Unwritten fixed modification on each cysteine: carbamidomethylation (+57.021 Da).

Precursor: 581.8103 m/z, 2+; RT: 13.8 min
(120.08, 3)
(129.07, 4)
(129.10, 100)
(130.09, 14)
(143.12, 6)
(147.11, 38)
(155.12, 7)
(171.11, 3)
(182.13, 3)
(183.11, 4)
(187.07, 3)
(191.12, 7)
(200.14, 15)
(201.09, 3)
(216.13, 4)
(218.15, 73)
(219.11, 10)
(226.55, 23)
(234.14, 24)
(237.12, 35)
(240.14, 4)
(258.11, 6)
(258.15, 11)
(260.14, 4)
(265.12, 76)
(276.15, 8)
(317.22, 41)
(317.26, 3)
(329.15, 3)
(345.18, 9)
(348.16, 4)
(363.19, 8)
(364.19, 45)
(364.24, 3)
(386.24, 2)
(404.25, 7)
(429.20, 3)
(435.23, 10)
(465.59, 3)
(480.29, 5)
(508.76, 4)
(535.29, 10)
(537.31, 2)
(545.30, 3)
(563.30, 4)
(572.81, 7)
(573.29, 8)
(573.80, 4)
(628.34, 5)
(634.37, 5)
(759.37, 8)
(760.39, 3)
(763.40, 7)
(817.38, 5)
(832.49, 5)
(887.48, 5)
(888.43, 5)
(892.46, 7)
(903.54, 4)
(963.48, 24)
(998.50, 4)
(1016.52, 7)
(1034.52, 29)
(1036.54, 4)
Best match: EQLEKMKEK, confident
Mods: none; Precursor mass error: -0.3 ppm; Backbone bonds with an ion: 5 of 8; Order not shown by the fragments: E1-Q2, L3-K5
Identified fragments:
(120.08, 3) n/a
(129.07, 4) n/a
(129.10, 100) y1-H2O
(130.09, 14) y1-NH3
(143.12, 6) n/a
(147.11, 38) y1
(155.12, 7) n/a
(171.11, 3) n/a
(182.13, 3) n/a
(183.11, 4) n/a
(187.07, 3) n/a
(191.12, 7) n/a
(200.14, 15) n/a
(201.09, 3) n/a
(216.13, 4) n/a
(218.15, 73) n/a
(219.11, 10) n/a
(226.55, 23) n/a
(234.14, 24) n/a
(237.12, 35) n/a
(240.14, 4) n/a
(258.11, 6) b2
(258.15, 11) y2-H2O
(260.14, 4) n/a
(265.12, 76) n/a
(276.15, 8) y2
(317.22, 41) n/a
(317.26, 3) n/a
(329.15, 3) n/a
(345.18, 9) n/a
(348.16, 4) n/a
(363.19, 8) n/a
(364.19, 45) n/a
(364.24, 3) n/a
(386.24, 2) y3-H2O
(404.25, 7) y3
(429.20, 3) n/a
(435.23, 10) b7-H2O 2+
(465.59, 3) n/a
(480.29, 5) n/a
(508.76, 4) b8 2+
(535.29, 10) y4
(537.31, 2) n/a
(545.30, 3) n/a
(563.30, 4) n/a
(572.81, 7) p-H2O 2+
(573.29, 8) p-NH3 2+
(573.80, 4) n/a
(628.34, 5) b5
(634.37, 5) n/a
(759.37, 8) b6
(760.39, 3) n/a
(763.40, 7) n/a
(817.38, 5) n/a
(832.49, 5) n/a
(887.48, 5) b7
(888.43, 5) n/a
(892.46, 7) n/a
(903.54, 4) n/a
(963.48, 24) n/a
(998.50, 4) b8-H2O
(1016.52, 7) b8
(1034.52, 29) n/a
(1036.54, 4) n/a

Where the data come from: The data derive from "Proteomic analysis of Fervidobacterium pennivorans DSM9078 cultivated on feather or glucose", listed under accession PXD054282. The specimen is from Fervidobacterium pennivorans DSM 9078. Recorded for this sample: strain: DSM 9078; genome: CP003260. Enzymatic digestion was performed using trypsin. Spectra from Orbitrap Exploris 480.